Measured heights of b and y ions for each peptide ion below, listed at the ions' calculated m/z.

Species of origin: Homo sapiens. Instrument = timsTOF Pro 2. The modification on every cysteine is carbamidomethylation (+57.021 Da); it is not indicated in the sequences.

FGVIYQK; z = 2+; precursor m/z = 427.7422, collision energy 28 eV
275.1714 (36%) [y2]; 304.1656 (29%) [b3]; 417.2496 (70%) [b4]; 438.2347 (100%) [y3]; 551.3188 (59%) [y4]; 580.3130 (20%) [b5];
650.3872 (38%) [y5]; 707.4086 (36%) [y6]; 708.3715 (44%) [b6]

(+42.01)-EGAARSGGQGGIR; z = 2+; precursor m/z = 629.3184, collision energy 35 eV
229.0819 (20%) [b2]; 527.2573 (21%) [b5]; 587.3260 (22%) [y6]; 614.2892 (18%) [b6]; 644.3475 (55%) [y7]; 671.3107 (19%) [b7];
731.3795 (100%) [y8]; 856.3907 (11%) [b9]; 913.4122 (6%) [b10]; 1029.5548 (9%) [y11]; 1083.5178 (7%) [b12]

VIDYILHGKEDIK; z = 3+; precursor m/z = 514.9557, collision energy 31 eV
260.1969 (27%) [y2]; 413.7245 (90%) [y7++]; 470.2665 (74%) [y8++]; 504.2664 (44%) [y4]; 526.8086 (44%) [y9++]; 608.3402 (100%) [y10++];
632.3614 (57%) [y5]; 642.3351 (17%) [b11++]; 665.8537 (71%) [y11++]; 689.3828 (74%) [y6]; 722.3958 (54%) [y12++]; 826.4418 (61%) [y7];
939.5258 (81%) [y8]; 1052.6099 (76%) [y9]; 1215.6732 (46%) [y10]

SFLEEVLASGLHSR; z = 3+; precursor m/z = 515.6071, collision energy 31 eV
328.6774 (44%) [y6++]; 348.1918 (27%) [b3]; 399.2099 (25%) [y3]; 470.2722 (40%) [y9++]; 512.2939 (19%) [y4]; 534.7935 (76%) [y10++];
569.3154 (39%) [y5]; 599.3148 (40%) [y11++]; 606.2770 (21%) [b5]; 655.8568 (42%) [y12++]; 656.3475 (37%) [y6]; 727.3846 (100%) [y7];
729.3910 (45%) [y13++]; 840.4686 (61%) [y8]; 939.5370 (39%) [y9]; 1068.5796 (12%) [y10]; 1197.6222 (38%) [y11]

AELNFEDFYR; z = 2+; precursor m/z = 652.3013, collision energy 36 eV
338.1823 (41%) [y2]; 485.2507 (71%) [y3]; 575.2824 (100%) [b5]; 600.2776 (78%) [y4]; 729.3203 (44%) [y5]; 819.3519 (9%) [b7];
876.3887 (65%) [y6]; 990.4316 (47%) [y7]; 1103.5156 (59%) [y8]

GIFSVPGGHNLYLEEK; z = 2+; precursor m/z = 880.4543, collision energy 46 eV
318.1812 (57%) [b3]; 405.1980 (59%) [y3]; 405.2133 (46%) [b4]; 504.2816 (42%) [b5]; 518.2820 (56%) [y4]; 658.3559 (66%) [b7];
681.3454 (56%) [y5]; 794.4294 (36%) [y6]; 852.4363 (100%) [b9]; 908.4724 (44%) [y7]; 966.4792 (19%) [b10]; 1045.5312 (50%) [y8];
1079.5632 (70%) [b11]; 1102.5527 (51%) [y9]; 1159.5742 (53%) [y10]; 1242.6266 (43%) [b12]; 1256.6270 (99%) [y11]; 1355.6954 (28%) [y12];
1355.7107 (50%) [b13]; 1442.7274 (32%) [y13]; 1484.7533 (46%) [b14]; 1589.7958 (39%) [y14]; 1613.7958 (52%) [b15]

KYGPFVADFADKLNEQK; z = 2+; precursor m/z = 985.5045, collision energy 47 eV
404.2140 (57%) [y3]; 518.2569 (94%) [y4]; 593.3082 (44%) [b5]; 692.3766 (76%) [b6]; 759.4359 (100%) [y6]; 878.4407 (28%) [b8];
1092.5684 (59%) [y9]; 1207.5953 (49%) [y10]; 1211.5731 (84%) [b11]; 1278.6324 (47%) [y11]

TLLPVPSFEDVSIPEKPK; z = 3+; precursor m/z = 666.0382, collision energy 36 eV
372.2605 (52%) [y3]; 425.2758 (67%) [b4]; 501.3031 (32%) [y4]; 524.3442 (35%) [b5]; 598.3559 (83%) [y5]; 644.8428 (60%) [y11++];
711.4399 (32%) [y6]; 736.8852 (72%) [y13++]; 786.4194 (90%) [y14++]; 798.4720 (28%) [y7]; 834.9458 (100%) [y15++]; 876.9745 (53%) [b16++];
891.4879 (53%) [y16++]; 897.5404 (53%) [y8]; 1012.5673 (54%) [y9]; 1285.6675 (36%) [b12]; 1288.6783 (43%) [y11]; 1375.7103 (34%) [y12];
1472.7632 (44%) [y13]

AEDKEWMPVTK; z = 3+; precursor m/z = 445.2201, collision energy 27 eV
248.1605 (49%) [y2]; 316.1139 (33%) [b3]; 347.2289 (30%) [y3]; 444.2089 (41%) [b4]; 444.2816 (100%) [y4]; 494.2157 (26%) [b8++];
509.7731 (27%) [y8++]; 567.2866 (35%) [y9++]; 573.2515 (57%) [b5]; 575.3221 (21%) [y5]; 631.8079 (21%) [y10++]; 759.3308 (22%) [b6];
761.4015 (17%) [y6]; 890.3713 (23%) [b7]; 890.4440 (38%) [y7]; 1018.5390 (20%) [y8]

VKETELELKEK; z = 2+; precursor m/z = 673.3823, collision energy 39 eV
404.2504 (35%) [y3]; 517.3344 (100%) [y4]; 587.3035 (72%) [b5]; 646.3770 (68%) [y5]; 700.3876 (78%) [b6]; 759.4611 (50%) [y6];
829.4302 (73%) [b7]; 942.5142 (44%) [b8]; 989.5513 (38%) [y8]; 1070.6093 (37%) [b9]; 1118.5940 (65%) [y9]

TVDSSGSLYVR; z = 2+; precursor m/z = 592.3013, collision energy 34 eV
316.1503 (64%) [b3]; 637.3668 (39%) [y5]; 694.3882 (83%) [y6]; 781.4203 (44%) [y7]; 868.4523 (45%) [y8]; 983.4792 (100%) [y9]